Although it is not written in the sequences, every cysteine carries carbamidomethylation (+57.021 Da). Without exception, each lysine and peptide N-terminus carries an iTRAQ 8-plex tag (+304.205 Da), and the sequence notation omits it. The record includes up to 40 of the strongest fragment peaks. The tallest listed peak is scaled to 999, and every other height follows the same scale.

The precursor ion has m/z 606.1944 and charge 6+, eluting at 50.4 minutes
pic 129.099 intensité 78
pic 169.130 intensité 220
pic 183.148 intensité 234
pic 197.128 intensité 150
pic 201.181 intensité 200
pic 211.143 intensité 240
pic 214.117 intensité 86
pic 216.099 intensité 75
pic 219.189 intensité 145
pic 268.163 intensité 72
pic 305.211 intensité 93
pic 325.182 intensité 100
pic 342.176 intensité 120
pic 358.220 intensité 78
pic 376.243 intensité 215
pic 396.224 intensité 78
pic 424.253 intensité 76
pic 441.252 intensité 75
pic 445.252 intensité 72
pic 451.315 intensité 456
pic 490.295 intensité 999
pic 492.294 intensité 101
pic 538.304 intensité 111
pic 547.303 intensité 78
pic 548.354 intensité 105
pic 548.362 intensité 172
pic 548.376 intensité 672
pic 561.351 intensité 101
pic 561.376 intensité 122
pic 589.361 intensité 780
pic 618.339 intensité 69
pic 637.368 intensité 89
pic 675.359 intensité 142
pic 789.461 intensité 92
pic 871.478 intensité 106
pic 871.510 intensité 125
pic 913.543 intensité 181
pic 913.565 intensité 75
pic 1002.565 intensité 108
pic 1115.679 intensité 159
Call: ANVPVAGVNVPVVGGHAGITILPLFSQATPK (prob. 0.60) / other (prob. 0.40)
Measured neutral mass: 3631.123 Da
Fragment annotation:
pic 129.099 intensité 78 "?"
pic 169.130 intensité 220 "?"
pic 183.148 intensité 234 "int. LP-CO"
pic 197.128 intensité 150 "int. VP"
pic 201.181 intensité 200 "?"
pic 211.143 intensité 240 "int. LP"
pic 214.117 intensité 86 "int. NV"
pic 216.099 intensité 75 "int. SQ"
pic 219.189 intensité 145 "?"
pic 268.163 intensité 72 "?"
pic 305.211 intensité 93 "tag ion"
pic 325.182 intensité 100 "?"
pic 342.176 intensité 120 "int. AGVN"
pic 358.220 intensité 78 "?"
pic 376.243 intensité 215 "b1"
pic 396.224 intensité 78 "?"
pic 424.253 intensité 76 "int. PVAGV"
pic 441.252 intensité 75 "?"
pic 445.252 intensité 72 "?"
pic 451.315 intensité 456 "y1"
pic 490.295 intensité 999 "b2"
pic 492.294 intensité 101 "?"
pic 538.304 intensité 111 "?"
pic 547.303 intensité 78 "int. PVVGGH"
pic 548.354 intensité 105 "?"
pic 548.362 intensité 172 "?"
pic 548.376 intensité 672 "y2"
pic 561.351 intensité 101 "?"
pic 561.376 intensité 122 "a3"
pic 589.361 intensité 780 "b3"
pic 618.339 intensité 69 "?"
pic 637.368 intensité 89 "?"
pic 675.359 intensité 142 "?"
pic 789.461 intensité 92 "?"
pic 871.478 intensité 106 "?"
pic 871.510 intensité 125 "?"
pic 913.543 intensité 181 "b7"
pic 913.565 intensité 75 "?"
pic 1002.565 intensité 108 "?"
pic 1115.679 intensité 159 "?"

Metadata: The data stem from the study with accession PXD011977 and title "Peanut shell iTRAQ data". The sample was taken from Arachis hypogaea. Experimental condition: run type: fraction series; material: shell; extract: high-pH reversed-phase peptide fraction; itraq channels: mixed treatment conditions. Digestion protease: trypsin. Instrument: TripleTOF 5600.